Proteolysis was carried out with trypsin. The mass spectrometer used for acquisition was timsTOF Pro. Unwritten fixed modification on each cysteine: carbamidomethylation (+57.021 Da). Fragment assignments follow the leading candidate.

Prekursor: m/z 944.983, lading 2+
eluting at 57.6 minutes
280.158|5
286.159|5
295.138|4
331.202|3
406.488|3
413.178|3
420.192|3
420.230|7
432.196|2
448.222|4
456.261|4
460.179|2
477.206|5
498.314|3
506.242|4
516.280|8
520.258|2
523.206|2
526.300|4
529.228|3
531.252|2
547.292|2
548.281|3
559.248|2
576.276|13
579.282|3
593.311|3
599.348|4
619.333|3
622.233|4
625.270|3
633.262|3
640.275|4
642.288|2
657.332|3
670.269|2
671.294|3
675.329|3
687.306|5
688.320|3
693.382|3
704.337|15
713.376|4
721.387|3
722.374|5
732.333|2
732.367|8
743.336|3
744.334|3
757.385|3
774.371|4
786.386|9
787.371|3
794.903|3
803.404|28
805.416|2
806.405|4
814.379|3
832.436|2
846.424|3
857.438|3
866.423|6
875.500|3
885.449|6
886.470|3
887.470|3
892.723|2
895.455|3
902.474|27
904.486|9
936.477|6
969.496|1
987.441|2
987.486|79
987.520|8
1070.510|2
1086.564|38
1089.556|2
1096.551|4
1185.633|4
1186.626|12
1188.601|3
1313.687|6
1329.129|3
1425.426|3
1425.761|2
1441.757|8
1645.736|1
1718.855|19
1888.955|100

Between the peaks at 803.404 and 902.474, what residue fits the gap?
With a residue mass of 99.068, valine (V) matches the gap of 99.070.

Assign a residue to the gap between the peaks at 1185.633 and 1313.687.
The residue mass of glutamine (Q) is 128.059, which matches the gap of 128.054.

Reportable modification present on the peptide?
No, there is none to report.

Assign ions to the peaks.
331.202 (y3) | 516.280 (y5) | 987.486 (y9) | 1185.633 (y11) | 593.311 (y11(2+)) | 1313.687 (y12) | 1441.757 (y13) | 721.387 (y13(2+)) | 1718.855 (y15) | 895.455 (y16(2+)) | 448.222 (b4) | 576.276 (b5) | 704.337 (b6) | 803.404 (b7) | 902.474 (b8) | 1086.564 (b10) | 969.496 (y9-H2O) | 559.248 (b5-NH3) | 687.306 (b6-NH3) | 786.386 (b7-NH3) | 885.449 (b8-NH3) | 548.281 (a5) | 936.477 (prec-NH3(2+)) | 1888.955 (prec) | 420.192 (YQQ internal)

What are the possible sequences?
VANYQQVVPSTWNASPK
Probability: 0.99

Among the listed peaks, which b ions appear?
b4, b5, b6, b7, b8 and b10.